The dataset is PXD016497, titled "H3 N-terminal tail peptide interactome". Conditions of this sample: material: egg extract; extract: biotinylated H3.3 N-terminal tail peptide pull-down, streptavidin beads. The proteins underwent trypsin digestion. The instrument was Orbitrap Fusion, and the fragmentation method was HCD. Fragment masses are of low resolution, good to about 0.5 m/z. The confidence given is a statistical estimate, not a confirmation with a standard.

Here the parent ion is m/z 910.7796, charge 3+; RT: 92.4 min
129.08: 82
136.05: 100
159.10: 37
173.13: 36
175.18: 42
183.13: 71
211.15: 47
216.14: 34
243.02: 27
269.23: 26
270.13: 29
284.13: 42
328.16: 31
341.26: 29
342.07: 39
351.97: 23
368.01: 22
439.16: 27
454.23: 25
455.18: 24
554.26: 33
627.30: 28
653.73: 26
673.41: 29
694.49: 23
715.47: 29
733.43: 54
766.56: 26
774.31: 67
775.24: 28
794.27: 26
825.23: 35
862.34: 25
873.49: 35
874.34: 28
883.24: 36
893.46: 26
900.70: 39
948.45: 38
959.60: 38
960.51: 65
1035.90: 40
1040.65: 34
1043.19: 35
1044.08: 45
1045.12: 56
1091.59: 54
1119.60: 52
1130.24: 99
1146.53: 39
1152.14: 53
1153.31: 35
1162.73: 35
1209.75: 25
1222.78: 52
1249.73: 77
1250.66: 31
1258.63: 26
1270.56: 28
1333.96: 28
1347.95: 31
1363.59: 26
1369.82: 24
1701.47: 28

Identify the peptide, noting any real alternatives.
GASAGQGLGNAFLSHISACDGIFHLMR (confidence 99%)

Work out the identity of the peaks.
129.08 is b2; 175.18 is y1; 216.14 is b3; 269.23 is b4-18; 454.23 is b6-18; 794.27 is y14(2+); 873.49 is y7; 959.60 is y17(2+); 1045.12 is y19(2+); 1091.59 is y9; 1130.24 is y21(2+); 1162.73 is y10; 1222.78 is y23(2+); 1249.73 is y11; 1250.66 is y11 iso1

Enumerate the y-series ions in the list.
y1, y7, y9, y10, y11, y14, y17, y19, y21 and y23.

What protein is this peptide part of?
Obg-like ATPase 1 (ola1, Q7ZWM6), residues 99 to 125.

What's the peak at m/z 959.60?
m/z 959.60 is y17(2+): the last 17 residues (AFLSHISACDGIFHLMR), charge 2+.

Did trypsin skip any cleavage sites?
No missed sites.